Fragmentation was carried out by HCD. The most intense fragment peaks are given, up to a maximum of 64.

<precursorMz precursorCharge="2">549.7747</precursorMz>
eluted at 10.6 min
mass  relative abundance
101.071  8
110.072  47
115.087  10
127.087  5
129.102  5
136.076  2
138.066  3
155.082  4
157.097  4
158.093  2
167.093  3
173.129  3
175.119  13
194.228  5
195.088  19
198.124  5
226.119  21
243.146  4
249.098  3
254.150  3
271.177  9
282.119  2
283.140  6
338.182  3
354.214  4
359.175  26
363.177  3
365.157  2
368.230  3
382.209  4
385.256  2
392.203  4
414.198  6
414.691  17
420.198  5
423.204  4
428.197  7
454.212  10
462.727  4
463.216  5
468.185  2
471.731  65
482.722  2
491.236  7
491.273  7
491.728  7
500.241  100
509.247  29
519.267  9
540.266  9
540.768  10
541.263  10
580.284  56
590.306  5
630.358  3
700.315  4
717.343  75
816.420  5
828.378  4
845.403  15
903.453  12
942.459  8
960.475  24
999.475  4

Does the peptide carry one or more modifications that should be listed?
Modifications to report: none.

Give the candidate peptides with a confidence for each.
VGPQHAGNYR
Conf.: 0.99

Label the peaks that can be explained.
- y_1 +R, 175.119
- y_2 +Y, 338.182
- y_4 +GN, 509.247
- y_5 +A, 580.284
- y_6 +H, 717.343
- y_6^2, 359.175
- y_7 +Q, 845.403
- y_7^2, 423.204
- y_8 +P, 942.459
- y_8^2, 471.731
- y_9 +G, 999.475
- y_9^2, 500.241
- b_2 +VG, 157.097
- b_3 +P, 254.150
- b_4 +Q, 382.209
- b_5 +H, 519.267
- b_6 +A, 590.306
- y_1-NH3, 158.093
- y_4-H2O, 491.236
- y_6-NH3, 700.315
- y_7-NH3, 828.378
- y_7-NH3^2, 414.691
- y_8-NH3^2, 463.216
- y_9-NH3^2, 491.728
- a_2, 129.102
- a_4, 354.214
- a_5, 491.273
- precursor-H2O^2, 540.768
- precursor-NH3^2, 541.263
- internal GP-CO, 127.087
- internal GP, 155.082
- internal PQ-CO, 198.124
- internal PQ, 226.119
- internal GPQ, 283.140
- internal PQH, 363.177
- internal GPQH, 420.198
- Imm-Q, 101.071
- Imm-H, 110.072
- Imm-Y, 136.076

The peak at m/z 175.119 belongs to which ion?
m/z 175.119 is labelled y_1, which refers to the last residue (R), charge 1+.

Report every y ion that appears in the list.
y1, y2, y4, y5, y6, y7, y8 and y9.

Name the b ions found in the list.
b2, b3, b4, b5 and b6.

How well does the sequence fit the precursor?
We calculate m/z 549.7756, so the error is -1.6 ppm.